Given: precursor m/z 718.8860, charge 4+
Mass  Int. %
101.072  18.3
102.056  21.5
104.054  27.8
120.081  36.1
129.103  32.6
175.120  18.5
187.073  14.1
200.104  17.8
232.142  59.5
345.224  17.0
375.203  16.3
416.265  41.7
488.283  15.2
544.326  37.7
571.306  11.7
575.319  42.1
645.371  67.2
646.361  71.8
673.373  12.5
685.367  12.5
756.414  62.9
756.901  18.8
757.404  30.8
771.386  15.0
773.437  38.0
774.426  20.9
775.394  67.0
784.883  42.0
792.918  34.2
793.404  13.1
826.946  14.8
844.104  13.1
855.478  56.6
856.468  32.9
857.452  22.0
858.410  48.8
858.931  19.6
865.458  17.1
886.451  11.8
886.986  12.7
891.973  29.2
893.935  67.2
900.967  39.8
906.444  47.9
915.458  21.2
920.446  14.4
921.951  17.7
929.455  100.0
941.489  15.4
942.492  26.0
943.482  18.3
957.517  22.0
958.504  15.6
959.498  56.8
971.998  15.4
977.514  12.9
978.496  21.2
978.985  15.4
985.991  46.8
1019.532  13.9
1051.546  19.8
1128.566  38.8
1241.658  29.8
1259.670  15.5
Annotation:
175.120: y1
232.142: y2
345.224: y3
416.265: y4
544.326: y5
645.371: y6
773.437: y7
959.498: y9
685.367: b6
756.414: b7
855.478: b8
942.492: b9
1128.566: b11
1241.658: b12
865.458: b17²⁺
900.967: b18²⁺
957.517: b19²⁺
941.489: y9-H2O
891.973: b18-H2O²⁺
977.514: b20-NH3²⁺
101.072: imm(Q)
102.056: imm(E)
104.054: imm(M)
What it could be:
- SIDRVNAVSADLKAAMSALGEQTQAIGR	0.99
Modified residues: none
Calculated mass: 2871.4873 Da
Mass error: +9.6 ppm
Matched intensity: 40%
Residues the ladder does not order: S1-N6, A10-D11, K13-S17, G20-E21

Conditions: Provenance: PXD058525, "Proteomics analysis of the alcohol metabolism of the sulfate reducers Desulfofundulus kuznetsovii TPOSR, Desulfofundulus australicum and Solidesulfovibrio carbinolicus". Conditions of this sample: material: cells; genotype: wild type; treatment: electron donor: ethanol; dose: 20 mM; medium: sulfate basal medium with cobalt and vitamin B12; time: mid-exponential phase. The protease used was trypsin. Tandem mass spectra were obtained on Orbitrap Exploris 480 by means of HCD fragmentation.